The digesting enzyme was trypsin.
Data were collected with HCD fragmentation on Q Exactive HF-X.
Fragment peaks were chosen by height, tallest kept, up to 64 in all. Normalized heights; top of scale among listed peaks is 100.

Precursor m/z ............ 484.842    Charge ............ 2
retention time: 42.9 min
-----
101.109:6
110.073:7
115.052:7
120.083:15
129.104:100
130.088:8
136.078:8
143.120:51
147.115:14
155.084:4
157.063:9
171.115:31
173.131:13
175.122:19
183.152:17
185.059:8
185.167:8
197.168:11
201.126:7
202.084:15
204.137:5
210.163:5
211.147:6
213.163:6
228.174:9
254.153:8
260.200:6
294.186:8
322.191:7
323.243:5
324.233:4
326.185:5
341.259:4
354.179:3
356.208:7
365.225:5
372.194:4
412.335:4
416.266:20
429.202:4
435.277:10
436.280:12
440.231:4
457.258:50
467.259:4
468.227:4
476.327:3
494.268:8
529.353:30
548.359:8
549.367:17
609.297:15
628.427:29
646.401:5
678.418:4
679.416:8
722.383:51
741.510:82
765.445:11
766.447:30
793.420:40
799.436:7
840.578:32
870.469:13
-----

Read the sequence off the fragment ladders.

The precursor has m/z 484.842 and charge 2+, which gives a neutral mass of 967.669 Da.

Reading the y ions from the C-terminus, with water plus a proton (19.018) as the start:
y1 175.122: +156.104 = R
y ion 416.266: +241.144 = a gap (could be L/I + Q, in either order)
y ion 529.353: +113.087 = L/I
y ion 628.427: +99.074 = V
y ion 741.510: +113.083 = L/I
y ion 840.578: +99.068 = V
Last y -> MH+ (whole peptide): 128.10 = K

b ladder, starting at 1.007 for a proton, read from the N-terminus:
b2 228.174: +227.167 = a gap (could be K + V, in either order)
b3 341.259: +113.085 = L/I

These steps get as far as KVLVL{241.144}R, leaving the gaps open. Mass does not tell L from I, so L stands for either.

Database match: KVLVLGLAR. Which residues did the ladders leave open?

241.144 Da is GLA, whose residues add up to 241.143.
The peptide's calculated mass is 967.654 Da.

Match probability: 99%
Ion assignments: 101.109 (a1+), 175.122 (y1+), 210.163 (b2-H2O+), 211.147 (b2-NH3+), 228.174 (b2+), 324.233 (b3-NH3+), 341.259 (b3+), 416.266 (y4+), 476.327 (precursor-NH3++), 529.353 (y5+), 628.427 (y6+), 741.510 (y7+), 840.578 (y8+)